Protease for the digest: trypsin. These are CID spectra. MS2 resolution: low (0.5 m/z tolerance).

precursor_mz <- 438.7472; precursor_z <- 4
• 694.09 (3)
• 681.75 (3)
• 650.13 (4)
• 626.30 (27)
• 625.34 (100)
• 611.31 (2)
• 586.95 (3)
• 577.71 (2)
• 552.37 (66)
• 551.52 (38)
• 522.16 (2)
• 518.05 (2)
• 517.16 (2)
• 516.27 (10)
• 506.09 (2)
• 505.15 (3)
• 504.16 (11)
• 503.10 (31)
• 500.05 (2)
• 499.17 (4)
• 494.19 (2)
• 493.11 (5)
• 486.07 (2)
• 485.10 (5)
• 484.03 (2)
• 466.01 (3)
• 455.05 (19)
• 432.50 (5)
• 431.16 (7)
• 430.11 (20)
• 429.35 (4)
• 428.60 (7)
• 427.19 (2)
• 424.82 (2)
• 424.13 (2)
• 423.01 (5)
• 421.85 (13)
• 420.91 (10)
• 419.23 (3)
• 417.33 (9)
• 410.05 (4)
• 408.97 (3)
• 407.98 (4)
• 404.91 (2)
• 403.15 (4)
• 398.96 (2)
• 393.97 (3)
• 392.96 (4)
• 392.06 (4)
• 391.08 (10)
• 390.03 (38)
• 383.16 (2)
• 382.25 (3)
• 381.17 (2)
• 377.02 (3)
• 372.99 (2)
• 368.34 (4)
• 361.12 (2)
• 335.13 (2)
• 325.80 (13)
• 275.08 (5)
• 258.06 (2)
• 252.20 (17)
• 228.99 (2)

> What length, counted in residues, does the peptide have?
Length: 15 residues.

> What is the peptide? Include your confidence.
LKDVPDHLLAFLDQK (firm, 99%)

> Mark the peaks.
275.08 (y2); 390.03 (y3); 503.10 (y4); 252.20 (y4²⁺); 516.27 (b9²⁺); 551.52 (b10²⁺); 625.34 (b11²⁺); 455.05 (b12³⁺); 325.80 (y5²⁺ or b6-H2O²⁺); 417.33 (b11³⁺ or y7²⁺); 391.08 (y3+i); 504.16 (y4+i)

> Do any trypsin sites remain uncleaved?
Cleavage was missed after K2, for a total of 1.

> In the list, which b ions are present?
b9, b10, b11 and b12.

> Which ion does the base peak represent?
Peak at m/z 625.34, assigned b11²⁺: the first 11 residues (LKDVPDHLLAF), charge 2+.

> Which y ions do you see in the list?
y2, y3 and y4.